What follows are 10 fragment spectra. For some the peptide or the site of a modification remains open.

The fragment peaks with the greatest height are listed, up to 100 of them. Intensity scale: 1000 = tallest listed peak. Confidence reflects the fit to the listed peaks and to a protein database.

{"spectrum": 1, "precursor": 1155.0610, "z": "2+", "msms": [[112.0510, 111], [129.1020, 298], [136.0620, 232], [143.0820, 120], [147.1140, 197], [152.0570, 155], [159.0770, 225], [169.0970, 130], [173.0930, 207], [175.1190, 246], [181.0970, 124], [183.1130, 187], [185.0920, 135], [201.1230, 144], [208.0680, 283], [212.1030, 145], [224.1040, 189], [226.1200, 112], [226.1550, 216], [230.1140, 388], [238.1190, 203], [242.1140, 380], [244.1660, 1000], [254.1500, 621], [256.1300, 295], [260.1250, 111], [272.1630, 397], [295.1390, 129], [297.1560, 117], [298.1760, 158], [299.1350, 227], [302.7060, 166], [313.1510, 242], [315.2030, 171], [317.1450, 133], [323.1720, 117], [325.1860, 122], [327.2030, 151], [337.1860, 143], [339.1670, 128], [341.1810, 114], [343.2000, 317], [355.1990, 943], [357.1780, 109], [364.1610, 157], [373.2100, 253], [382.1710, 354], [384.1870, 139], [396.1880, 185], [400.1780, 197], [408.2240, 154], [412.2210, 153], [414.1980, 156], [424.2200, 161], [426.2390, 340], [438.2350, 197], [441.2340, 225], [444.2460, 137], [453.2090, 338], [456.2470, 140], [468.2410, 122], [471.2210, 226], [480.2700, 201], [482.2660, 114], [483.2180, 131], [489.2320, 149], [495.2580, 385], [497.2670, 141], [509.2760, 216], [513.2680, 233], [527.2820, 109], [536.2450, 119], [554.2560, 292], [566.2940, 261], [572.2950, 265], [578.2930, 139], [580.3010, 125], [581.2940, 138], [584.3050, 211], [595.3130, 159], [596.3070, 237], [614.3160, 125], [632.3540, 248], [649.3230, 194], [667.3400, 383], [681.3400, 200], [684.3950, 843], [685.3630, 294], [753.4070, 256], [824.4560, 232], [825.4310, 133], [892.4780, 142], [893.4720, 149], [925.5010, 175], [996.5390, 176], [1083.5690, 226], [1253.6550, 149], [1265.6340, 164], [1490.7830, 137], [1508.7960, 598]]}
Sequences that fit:
1) LSAASTATPSAVASATAS[Phospho]PTLEPK (prob. 90%)
Fragment matches:
147.1140  y1
244.1660  y2
373.2100  y3
684.3950  y6
201.1230  b2
272.1630  b3
343.2000  b4
129.1020  y1-H2O
226.1550  y2-H2O
355.1990  y3-H2O
753.4070  y7-H3PO4
824.4560  y8-H3PO4
925.5010  y9-H3PO4
996.5390  y10-H3PO4
1083.5690  y11-H3PO4
1253.6550  y13-H3PO4
1508.7960  y16-H3PO4
183.1130  b2-H2O
254.1500  b3-H2O
325.1860  b4-H2O
412.2210  b5-H2O
513.2680  b6-H2O
584.3050  b7-H2O
685.3630  b8-H2O
315.2030  a4
212.1030  int SAA-H2O
230.1140  int SAA
238.1190  int PSA-H2O
242.1140  int AST-H2O
256.1300  int PSA
260.1250  int AST
317.1450  int SAAS
357.1780  int ATPS
426.2390  int PSAVA
441.2340  int PTLE

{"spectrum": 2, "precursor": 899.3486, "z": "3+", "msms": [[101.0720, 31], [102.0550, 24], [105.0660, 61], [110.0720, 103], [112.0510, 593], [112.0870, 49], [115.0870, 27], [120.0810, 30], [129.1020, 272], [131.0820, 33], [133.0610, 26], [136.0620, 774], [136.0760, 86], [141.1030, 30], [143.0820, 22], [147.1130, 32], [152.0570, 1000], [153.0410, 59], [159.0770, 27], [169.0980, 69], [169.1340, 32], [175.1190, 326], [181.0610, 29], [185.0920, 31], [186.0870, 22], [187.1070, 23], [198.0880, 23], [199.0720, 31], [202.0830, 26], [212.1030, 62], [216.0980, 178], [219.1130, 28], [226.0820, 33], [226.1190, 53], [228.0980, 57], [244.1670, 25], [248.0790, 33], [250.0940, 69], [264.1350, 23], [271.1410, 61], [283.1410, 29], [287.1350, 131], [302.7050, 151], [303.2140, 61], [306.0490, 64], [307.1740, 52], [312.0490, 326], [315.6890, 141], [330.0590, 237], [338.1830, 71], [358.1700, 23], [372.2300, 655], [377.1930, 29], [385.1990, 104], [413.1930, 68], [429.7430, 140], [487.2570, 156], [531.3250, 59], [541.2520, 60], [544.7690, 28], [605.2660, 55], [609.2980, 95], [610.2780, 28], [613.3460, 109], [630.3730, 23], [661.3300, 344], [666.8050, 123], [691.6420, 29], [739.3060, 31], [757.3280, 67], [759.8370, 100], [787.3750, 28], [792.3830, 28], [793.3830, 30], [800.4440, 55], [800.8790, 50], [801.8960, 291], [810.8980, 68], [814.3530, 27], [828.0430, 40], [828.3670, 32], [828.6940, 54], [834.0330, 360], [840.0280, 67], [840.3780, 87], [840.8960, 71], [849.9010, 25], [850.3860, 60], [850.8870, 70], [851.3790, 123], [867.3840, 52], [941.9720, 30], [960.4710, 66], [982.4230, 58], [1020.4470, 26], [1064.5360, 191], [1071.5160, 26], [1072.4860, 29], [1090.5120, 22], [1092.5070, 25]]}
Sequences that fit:
1) SAS[Phospho]AEVRDS[Phospho]DADDEDDDLPTTRR (prob. 75%)
2) S[Phospho]ASAEVRDS[Phospho]DADDEDDDLPTTRR (prob. 20%)
Fragment matches, taking the likeliest candidate:
175.1190  y1
630.3730  y5
315.6890  y5++
372.2300  y6++
429.7430  y7++
487.2570  y8++
544.7690  y9++
609.2980  y10++
666.8050  y11++
759.8370  y13++
159.0770  b2
613.3460  y5-NH3
307.1740  y5-NH3++
1071.5160  y9-NH3
228.0980  b3-H3PO4
131.0820  a2
102.0550  E immonium
112.0870  R-NH3 immonium

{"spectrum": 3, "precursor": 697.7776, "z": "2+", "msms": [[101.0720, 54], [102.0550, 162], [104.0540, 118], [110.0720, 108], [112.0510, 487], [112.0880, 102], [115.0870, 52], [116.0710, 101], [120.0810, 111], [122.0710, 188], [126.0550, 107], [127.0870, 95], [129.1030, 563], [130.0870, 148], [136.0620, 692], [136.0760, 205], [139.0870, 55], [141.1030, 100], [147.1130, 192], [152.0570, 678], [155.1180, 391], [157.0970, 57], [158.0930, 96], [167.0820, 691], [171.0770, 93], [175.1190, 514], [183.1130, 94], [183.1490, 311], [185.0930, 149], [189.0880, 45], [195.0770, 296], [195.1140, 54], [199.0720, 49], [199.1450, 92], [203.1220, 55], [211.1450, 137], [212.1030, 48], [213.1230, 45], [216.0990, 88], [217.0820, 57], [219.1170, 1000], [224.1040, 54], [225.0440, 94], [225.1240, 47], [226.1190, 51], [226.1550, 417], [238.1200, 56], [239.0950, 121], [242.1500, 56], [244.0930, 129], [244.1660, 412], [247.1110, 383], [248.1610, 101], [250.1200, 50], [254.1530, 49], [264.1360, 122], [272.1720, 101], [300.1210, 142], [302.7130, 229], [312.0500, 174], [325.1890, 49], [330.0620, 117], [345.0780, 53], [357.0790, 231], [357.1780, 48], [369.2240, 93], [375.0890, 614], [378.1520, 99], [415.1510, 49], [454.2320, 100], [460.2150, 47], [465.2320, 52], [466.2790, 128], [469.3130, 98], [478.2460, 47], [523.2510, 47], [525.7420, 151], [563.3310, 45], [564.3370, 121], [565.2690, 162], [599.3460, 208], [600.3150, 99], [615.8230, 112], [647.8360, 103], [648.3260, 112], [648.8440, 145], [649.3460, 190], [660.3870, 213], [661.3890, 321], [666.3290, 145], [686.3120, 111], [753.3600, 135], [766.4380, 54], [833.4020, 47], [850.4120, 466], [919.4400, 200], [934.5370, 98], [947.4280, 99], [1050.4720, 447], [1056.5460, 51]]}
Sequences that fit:
1) M[Oxidation]VMS[Phospho]PSTSATMR (prob. 99%)
Fragment matches:
175.1190  y1
478.2460  y4
565.2690  y5
666.3290  y6
753.3600  y7
850.4120  y8
247.1110  b2
378.1520  b3
158.0930  y1-NH3
648.3260  y6-H2O
919.4400  y9-H3PO4
460.2150  y9-H3PO4++
1050.4720  y10-H3PO4
525.7420  y10-H3PO4++
183.1130  b2-CH4SO
219.1170  a2
104.0540  M immonium
112.0880  R-NH3 immonium

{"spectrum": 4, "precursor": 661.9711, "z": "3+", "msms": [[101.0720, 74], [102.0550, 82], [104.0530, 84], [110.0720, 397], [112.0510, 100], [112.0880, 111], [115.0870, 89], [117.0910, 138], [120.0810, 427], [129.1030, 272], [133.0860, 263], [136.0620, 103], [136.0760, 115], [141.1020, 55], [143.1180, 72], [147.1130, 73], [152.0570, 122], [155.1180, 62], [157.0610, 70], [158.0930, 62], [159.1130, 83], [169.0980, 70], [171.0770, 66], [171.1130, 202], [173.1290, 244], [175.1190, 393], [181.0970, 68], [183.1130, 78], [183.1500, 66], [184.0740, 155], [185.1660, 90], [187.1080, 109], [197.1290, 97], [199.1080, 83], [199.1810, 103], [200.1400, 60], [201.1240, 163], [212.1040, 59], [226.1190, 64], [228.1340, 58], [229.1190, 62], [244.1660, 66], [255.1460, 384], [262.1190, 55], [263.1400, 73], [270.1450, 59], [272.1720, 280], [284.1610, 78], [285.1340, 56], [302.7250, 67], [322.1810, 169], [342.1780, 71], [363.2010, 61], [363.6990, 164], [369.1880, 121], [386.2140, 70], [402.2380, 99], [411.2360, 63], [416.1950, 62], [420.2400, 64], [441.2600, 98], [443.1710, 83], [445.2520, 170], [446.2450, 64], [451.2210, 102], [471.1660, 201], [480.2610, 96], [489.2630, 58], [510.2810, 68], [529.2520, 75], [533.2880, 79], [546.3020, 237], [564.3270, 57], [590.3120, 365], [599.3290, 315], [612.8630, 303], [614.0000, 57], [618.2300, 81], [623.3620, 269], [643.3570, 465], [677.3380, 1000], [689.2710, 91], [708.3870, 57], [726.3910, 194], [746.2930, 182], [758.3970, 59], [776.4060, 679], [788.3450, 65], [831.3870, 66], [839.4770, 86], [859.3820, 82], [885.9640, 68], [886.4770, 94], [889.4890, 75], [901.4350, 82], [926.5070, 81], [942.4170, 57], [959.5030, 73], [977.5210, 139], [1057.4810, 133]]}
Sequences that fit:
1) DSMHFAGLTSLT[Phospho]PTGVNR (prob. 99%)
Fragment matches:
175.1190  y1
445.2520  y4
546.3020  y5
643.3570  y6
322.1810  y6++
471.1660  b4
618.2300  b5
689.2710  b6
746.2930  b7
859.3820  b8
158.0930  y1-NH3
726.3910  y7-H3PO4
363.6990  y7-H3PO4++
839.4770  y8-H3PO4
420.2400  y8-H3PO4++
926.5070  y9-H3PO4
599.3290  y12-H3PO4++
708.3870  y14-H3PO4++
885.9640  y17-H3PO4++
942.4170  b9-H2O
443.1710  a4
831.3870  a8
104.0530  M immonium
110.0720  H immonium
112.0880  R-NH3 immonium
120.0810  F immonium

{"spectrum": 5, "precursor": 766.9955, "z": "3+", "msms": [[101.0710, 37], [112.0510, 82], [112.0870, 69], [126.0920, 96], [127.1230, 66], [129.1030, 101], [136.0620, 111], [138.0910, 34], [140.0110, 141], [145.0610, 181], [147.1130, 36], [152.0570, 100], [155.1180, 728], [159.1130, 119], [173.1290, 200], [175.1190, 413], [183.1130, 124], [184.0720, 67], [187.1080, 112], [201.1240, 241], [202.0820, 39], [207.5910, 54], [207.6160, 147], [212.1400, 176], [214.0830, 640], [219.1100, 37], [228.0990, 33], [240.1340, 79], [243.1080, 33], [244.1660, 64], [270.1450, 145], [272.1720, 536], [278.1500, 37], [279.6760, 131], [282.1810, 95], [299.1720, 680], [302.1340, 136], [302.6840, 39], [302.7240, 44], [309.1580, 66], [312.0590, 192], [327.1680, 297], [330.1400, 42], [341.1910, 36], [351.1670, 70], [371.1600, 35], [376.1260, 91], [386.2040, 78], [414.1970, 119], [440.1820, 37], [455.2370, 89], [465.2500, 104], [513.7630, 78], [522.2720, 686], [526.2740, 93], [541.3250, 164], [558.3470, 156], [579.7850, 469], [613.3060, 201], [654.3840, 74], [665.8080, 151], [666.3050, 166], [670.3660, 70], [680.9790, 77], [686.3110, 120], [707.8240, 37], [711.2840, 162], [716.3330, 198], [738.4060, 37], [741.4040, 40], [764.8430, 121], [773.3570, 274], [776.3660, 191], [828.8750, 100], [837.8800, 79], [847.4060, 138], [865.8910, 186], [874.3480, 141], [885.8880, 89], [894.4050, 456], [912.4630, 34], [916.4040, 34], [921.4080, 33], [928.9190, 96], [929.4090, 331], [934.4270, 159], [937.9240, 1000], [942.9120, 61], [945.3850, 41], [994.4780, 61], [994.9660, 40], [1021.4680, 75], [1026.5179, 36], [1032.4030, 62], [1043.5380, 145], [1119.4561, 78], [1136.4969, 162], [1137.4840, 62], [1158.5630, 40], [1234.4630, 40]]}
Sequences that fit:
1) SGS[Phospho]ISGGQNTGDDNGNAEGGLRR (prob. 95%)
Fragment matches:
175.1190  y1
558.3470  y5
279.6760  y5++
465.2500  y9++
1043.5380  y10
522.2720  y10++
1158.5630  y11
579.7850  y11++
665.8080  y13++
716.3330  y14++
773.3570  y15++
865.8910  y17++
894.4050  y18++
937.9240  y19++
145.0610  b2
312.0590  b3
541.3250  y5-NH3
670.3660  y6-NH3
741.4040  y7-NH3
912.4630  y9-NH3
1026.5179  y10-NH3
513.7630  y10-NH3++
707.8240  y14-NH3++
764.8430  y15-NH3++
828.8750  y16-NH3++
885.8880  y18-NH3++
928.9190  y19-H2O++
929.4090  y19-NH3++
214.0830  b3-H3PO4
327.1680  b4-H3PO4
414.1970  b5-H3PO4
173.1290  int IS-CO
183.1130  int IS-H2O
184.0720  int SGG-H2O
201.1240  int IS
202.0820  int SGG
243.1080  int QN
330.1400  int SGGQ
101.0710  Q immonium
112.0870  R-NH3 immonium
666.3050  y13++ isotope

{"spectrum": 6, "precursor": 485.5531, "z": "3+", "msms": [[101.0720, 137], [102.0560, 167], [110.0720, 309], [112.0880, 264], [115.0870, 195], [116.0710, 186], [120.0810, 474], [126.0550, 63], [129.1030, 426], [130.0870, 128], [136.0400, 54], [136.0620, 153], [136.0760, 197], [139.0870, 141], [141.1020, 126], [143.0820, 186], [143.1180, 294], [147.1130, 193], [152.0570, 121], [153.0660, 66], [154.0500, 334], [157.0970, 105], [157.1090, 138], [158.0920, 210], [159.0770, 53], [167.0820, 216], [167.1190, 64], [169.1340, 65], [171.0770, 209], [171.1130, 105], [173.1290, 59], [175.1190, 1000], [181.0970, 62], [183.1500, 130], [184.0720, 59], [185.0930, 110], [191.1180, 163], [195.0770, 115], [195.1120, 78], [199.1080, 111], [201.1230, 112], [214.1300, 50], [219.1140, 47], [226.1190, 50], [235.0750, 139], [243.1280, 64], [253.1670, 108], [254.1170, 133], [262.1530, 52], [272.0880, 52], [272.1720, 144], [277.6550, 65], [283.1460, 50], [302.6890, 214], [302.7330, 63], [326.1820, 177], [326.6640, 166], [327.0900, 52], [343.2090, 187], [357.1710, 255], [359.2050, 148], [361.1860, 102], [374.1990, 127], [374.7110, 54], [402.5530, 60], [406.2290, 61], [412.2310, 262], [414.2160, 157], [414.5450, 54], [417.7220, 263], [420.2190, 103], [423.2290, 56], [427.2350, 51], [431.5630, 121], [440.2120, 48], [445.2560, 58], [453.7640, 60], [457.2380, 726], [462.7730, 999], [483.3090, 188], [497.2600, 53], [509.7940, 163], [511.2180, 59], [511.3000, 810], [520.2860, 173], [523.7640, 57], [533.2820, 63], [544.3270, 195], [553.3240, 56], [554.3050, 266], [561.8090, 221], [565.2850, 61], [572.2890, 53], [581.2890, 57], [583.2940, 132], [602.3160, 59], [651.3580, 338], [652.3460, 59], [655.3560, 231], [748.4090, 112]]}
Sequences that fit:
1) SM[Oxidation]T[Phospho]DLRPNTPAR (prob. 95%)
Fragment matches:
175.1190  y1
343.2090  y3
655.3560  y6
406.2290  y7++
462.7730  y8++
520.2860  y9++
235.0750  b2
157.1090  y1-H2O
158.0920  y1-NH3
326.1820  y3-NH3
427.2350  y4-NH3
453.7640  y8-H2O++
561.8090  y10-H3PO4++
171.0770  b2-CH4SO
112.0880  R-NH3 immonium

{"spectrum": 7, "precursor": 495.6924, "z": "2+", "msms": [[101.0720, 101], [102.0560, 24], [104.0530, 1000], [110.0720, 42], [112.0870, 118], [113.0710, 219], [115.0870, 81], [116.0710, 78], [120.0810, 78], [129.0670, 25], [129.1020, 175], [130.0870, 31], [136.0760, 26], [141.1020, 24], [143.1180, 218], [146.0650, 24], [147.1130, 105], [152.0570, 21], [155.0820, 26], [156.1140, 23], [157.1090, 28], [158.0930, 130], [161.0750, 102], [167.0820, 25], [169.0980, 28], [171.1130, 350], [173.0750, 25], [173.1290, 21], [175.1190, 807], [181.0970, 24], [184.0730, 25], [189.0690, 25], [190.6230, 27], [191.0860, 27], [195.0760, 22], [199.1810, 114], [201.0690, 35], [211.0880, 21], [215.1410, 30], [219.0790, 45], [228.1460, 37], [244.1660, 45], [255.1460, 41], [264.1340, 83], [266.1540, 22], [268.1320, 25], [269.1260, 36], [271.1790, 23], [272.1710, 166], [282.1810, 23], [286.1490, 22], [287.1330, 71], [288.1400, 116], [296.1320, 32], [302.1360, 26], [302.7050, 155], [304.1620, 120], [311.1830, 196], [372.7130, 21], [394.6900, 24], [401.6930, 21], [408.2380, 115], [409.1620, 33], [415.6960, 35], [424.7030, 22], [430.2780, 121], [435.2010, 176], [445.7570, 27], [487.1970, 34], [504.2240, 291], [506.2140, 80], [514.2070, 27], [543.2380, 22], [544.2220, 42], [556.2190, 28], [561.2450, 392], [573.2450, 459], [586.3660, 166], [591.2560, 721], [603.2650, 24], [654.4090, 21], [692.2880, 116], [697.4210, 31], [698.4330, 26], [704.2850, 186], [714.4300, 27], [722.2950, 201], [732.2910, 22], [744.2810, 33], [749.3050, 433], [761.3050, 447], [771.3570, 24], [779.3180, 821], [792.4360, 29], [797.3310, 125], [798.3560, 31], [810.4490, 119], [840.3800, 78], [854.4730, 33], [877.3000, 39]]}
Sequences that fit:
1) LGMSS[Phospho]MER (prob. 90%)
2) LGMS[Phospho]SMER (prob. 5%)
Fragment matches, taking the likeliest candidate:
175.1190  y1
304.1620  y2
435.2010  y3
877.3000  y7
171.1130  b2
157.1090  y1-H2O
158.0930  y1-NH3
286.1490  y2-H2O
287.1330  y2-NH3
504.2240  y4-H3PO4
591.2560  y5-H3PO4
296.1320  y5-H3PO4++
722.2950  y6-H3PO4
779.3180  y7-H3PO4
143.1180  a2
161.0750  int GM-CO
189.0690  int GM
191.0860  int MS-CO
201.0690  int MS-H2O
219.0790  int MS
102.0560  E immonium
104.0530  M immonium
112.0870  R-NH3 immonium

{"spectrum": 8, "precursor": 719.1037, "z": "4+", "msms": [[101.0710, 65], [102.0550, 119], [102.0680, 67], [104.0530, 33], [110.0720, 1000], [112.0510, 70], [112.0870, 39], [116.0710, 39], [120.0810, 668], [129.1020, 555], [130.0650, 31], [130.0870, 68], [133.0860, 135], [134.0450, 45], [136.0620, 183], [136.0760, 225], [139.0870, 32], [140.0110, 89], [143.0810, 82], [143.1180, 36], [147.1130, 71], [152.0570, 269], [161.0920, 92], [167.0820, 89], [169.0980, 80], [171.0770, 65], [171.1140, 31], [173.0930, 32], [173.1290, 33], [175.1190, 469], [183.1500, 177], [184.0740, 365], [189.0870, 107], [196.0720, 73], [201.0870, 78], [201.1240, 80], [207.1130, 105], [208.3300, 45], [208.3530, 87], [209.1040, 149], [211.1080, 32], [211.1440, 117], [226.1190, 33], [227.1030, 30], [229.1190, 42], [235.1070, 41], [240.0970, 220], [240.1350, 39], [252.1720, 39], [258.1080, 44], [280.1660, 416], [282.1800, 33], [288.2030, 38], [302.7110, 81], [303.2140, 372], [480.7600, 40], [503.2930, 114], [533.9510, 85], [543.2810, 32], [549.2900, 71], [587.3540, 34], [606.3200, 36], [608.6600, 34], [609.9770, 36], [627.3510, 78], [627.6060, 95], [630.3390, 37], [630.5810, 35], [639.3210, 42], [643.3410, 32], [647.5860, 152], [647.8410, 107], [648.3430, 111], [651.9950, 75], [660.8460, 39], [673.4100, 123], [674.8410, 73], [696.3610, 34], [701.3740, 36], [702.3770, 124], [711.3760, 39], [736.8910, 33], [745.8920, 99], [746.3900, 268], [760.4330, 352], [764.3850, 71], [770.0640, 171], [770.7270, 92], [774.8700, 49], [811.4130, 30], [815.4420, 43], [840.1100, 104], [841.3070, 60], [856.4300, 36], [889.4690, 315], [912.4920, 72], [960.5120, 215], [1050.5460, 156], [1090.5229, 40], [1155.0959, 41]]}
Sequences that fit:
1) TSS[Phospho]PLAHFESRPLVSSHAESGLAEKR (prob. 90%)
2) TS[Phospho]SPLAHFESRPLVSSHAESGLAEKR (prob. 10%)
Fragment matches, taking the likeliest candidate:
175.1190  y1
303.2140  y2
503.2930  y4
760.4330  y7
889.4690  y8
960.5120  y9
480.7600  y9++
549.2900  y10++
912.4920  y17++
608.6600  y17+++
1050.5460  y19++
746.3900  y20+++
770.0640  y21+++
840.1100  y23+++
630.3390  y23++++
189.0870  b2
171.0770  b2-H2O
258.1080  b3-H3PO4
161.0920  a2
143.1180  int GL-CO
171.1140  int GL
173.0930  int AE-CO
183.1500  int PL-CO
201.0870  int AE
209.1040  int AH
211.1440  int PL
282.1800  int PLA
102.0550  E immonium
110.0720  H immonium
112.0870  R-NH3 immonium
120.0810  F immonium

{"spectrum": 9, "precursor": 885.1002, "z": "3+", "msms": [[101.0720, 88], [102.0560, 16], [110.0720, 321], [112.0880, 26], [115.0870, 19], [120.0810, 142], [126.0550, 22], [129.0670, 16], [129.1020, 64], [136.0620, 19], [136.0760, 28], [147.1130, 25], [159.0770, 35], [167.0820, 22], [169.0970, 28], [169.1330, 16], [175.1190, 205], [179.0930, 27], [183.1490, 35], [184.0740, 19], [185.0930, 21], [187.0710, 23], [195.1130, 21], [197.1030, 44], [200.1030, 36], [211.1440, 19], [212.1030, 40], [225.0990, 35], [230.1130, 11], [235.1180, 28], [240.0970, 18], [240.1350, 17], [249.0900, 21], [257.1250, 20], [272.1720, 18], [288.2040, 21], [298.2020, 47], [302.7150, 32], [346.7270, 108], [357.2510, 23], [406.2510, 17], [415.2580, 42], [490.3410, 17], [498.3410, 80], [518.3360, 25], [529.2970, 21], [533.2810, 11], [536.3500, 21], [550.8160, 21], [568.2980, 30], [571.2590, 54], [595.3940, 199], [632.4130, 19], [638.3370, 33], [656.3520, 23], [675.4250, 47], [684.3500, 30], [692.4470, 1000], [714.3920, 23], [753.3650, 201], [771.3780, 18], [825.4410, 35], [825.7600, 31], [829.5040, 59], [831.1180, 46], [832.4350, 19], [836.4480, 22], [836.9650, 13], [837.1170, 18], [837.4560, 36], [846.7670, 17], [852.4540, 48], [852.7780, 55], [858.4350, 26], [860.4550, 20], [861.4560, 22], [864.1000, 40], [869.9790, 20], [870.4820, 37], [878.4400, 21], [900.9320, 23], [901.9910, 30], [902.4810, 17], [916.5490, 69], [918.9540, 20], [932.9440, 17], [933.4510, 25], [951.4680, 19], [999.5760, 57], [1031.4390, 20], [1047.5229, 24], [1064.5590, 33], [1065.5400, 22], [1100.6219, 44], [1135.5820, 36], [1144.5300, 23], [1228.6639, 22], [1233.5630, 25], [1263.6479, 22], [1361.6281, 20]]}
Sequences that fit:
1) DANGGRIS[Phospho]PTLAQQTM[Oxidation]SHPPPLLR (prob. 90%)
2) DANGGRISPT[Phospho]LAQQTM[Oxidation]SHPPPLLR (prob. 5%)
Fragment matches, taking the likeliest candidate:
175.1190  y1
288.2040  y2
498.3410  y4
595.3940  y5
298.2020  y5++
692.4470  y6
346.7270  y6++
829.5040  y7
415.2580  y7++
916.5490  y8
901.9910  y16++
846.7670  y23+++
187.0710  b2
571.2590  b6
684.3500  b7
1233.5630  b12
1361.6281  b13
675.4250  y6-NH3
999.5760  y9-CH4SO
1100.6219  y10-CH4SO
638.3370  y11-NH3++
753.3650  b8-H3PO4
951.4680  b10-H3PO4
1031.4390  b10-H2O
1064.5590  b11-H3PO4
1144.5300  b11-H2O
1135.5820  b12-H3PO4
568.2980  b12-H3PO4++
1263.6479  b13-H3PO4
159.0770  a2
656.3520  a7
852.4540  parent-H3PO4+++
183.1490  int PL-CO
195.1130  int PP
197.1030  int SH-CO
200.1030  int AQ
211.1440  int PL
212.1030  int QT-H2O
225.0990  int SH
230.1130  int QT
235.1180  int HP
249.0900  int TM[Oxidation]
257.1250  int QQ
518.3360  int PPPLL
101.0720  Q immonium
110.0720  H immonium
112.0880  R-NH3 immonium

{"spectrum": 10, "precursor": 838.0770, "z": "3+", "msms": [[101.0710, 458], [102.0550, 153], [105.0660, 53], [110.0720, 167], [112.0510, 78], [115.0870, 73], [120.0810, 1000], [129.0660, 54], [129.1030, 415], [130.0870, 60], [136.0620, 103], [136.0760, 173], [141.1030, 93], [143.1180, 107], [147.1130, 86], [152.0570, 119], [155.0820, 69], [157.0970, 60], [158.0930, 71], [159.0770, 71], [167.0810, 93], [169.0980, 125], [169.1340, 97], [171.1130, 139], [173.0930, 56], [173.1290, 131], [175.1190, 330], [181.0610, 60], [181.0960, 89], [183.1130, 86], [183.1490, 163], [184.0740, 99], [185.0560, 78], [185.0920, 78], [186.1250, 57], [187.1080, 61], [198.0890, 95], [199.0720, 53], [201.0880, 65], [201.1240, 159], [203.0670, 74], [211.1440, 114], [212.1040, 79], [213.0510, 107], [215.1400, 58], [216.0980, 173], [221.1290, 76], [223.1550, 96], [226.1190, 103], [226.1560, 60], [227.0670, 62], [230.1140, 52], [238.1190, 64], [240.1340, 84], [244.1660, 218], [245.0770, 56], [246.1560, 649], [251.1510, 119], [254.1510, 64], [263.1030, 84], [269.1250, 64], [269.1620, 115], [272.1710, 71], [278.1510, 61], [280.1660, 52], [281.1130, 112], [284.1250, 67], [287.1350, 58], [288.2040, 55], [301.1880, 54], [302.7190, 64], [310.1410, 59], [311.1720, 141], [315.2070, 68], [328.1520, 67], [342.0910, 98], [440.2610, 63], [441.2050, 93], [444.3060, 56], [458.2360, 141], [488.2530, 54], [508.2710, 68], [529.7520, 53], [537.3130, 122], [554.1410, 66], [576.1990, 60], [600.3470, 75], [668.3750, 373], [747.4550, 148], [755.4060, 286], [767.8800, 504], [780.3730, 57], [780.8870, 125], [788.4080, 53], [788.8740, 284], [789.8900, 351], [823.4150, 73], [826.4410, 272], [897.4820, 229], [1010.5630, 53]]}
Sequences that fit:
1) ISQPTEIHAS[Phospho]QETLAASPLPDAR (prob. 50%)
2) ISQPTEIHASQET[Phospho]LAASPLPDAR (prob. 45%)
Fragment matches, taking the likeliest candidate:
175.1190  y1
246.1560  y2
181.0960  y3++
458.2360  y4
668.3750  y6
755.4060  y7
826.4410  y8
897.4820  y9
1010.5630  y10
201.1240  b2
158.0930  y1-NH3
441.2050  y4-NH3
823.4150  y16-H3PO4++
183.1130  b2-H2O
311.1720  b3-H2O
173.1290  a2
301.1880  a3
212.1040  int AAS-H2O
230.1140  int AAS
284.1250  int PDA
310.1410  int PTE-H2O
328.1520  int PTE
101.0710  Q immonium
102.0550  E immonium
110.0720  H immonium

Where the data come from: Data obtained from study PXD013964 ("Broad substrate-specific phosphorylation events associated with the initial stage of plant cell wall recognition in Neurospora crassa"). Biological source: Neurospora crassa. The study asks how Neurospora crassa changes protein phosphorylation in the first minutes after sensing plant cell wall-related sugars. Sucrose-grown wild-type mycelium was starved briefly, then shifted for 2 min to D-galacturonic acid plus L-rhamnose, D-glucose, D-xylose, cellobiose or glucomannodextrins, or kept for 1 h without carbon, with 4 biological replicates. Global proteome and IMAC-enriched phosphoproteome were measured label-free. The protease used was trypsin. The instrument used was Q Exactive.